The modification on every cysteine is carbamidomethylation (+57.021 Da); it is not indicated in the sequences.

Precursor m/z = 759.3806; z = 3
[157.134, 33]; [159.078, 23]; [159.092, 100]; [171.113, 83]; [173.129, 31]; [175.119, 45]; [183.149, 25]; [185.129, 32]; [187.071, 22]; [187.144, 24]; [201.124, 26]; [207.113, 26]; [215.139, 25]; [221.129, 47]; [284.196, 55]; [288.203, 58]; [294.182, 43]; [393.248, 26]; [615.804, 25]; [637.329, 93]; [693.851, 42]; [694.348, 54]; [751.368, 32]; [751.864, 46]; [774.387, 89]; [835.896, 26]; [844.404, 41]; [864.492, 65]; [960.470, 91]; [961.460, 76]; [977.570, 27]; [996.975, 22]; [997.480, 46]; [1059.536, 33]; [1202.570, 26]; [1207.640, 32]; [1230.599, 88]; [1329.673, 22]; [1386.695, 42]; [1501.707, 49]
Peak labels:
- 157.134: internal AI-CO
- 159.078: internal AS
- 159.092: immonium W
- 171.113: b2
- 175.119: y1
- 185.129: internal AI
- 284.196: b3
- 288.203: y2
- 615.804: y10^2
- 637.329: y5
- 693.851: y12^2
- 694.348: y12^2 M+1
- 751.368: y13^2
- 751.864: y13^2 M+1
- 774.387: y6
- 835.896: y14-NH3^2
- 844.404: y14^2
- 960.470: y7
- 961.460: y16^2
- 996.975: y17^2
- 997.480: y17^2 M+1
- 1059.536: y8
- 1230.599: y10
- 1329.673: y11
- 1386.695: y12
- 1501.707: y13
Rank 1: VAIASFWDGVGNVWHGYELR
Confidence: 0.99
Close rivals: n/a
Modifications: none; Chemical formula: C107H150N28O28; Calculated mass: 2275.1174 Da; Intensity explained: 75%; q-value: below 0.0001; Neutral mass: 2275.120 Da; Residues whose order the peaks leave open: V1-A2, S5-F6, G11-N12, G16-E18

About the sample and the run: Digestion was done with trypsin. Fragmentation was done with HCD.